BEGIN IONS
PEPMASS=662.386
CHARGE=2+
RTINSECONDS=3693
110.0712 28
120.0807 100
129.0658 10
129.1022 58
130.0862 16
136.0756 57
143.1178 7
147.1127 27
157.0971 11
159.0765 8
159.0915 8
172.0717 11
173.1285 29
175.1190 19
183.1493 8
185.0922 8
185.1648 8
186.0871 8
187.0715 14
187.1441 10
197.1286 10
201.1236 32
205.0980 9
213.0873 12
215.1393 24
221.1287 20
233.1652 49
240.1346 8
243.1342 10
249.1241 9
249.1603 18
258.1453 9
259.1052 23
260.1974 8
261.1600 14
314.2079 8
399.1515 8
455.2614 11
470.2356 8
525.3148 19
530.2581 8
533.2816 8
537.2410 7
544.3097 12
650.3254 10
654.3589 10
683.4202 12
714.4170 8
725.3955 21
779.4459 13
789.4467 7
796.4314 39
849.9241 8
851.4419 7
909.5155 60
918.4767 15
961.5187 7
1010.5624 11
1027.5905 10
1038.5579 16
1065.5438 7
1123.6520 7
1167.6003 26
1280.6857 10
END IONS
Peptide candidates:
1) SILTPEGPQILR (prob. 0.80)
Precursor neutral mass: 1322.757 Da
Assigned peaks:
a_2 173.1285
y_1 175.1190
b_2 201.1236
b_3 314.2079
y_8++ 455.2614
y_6 683.4202
y_8 909.5155
y_9 1010.5624
y_10 1123.6520

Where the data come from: For digestion, trypsin was used. Recorded with HCD fragmentation (instrument: Orbitrap Exploris 480).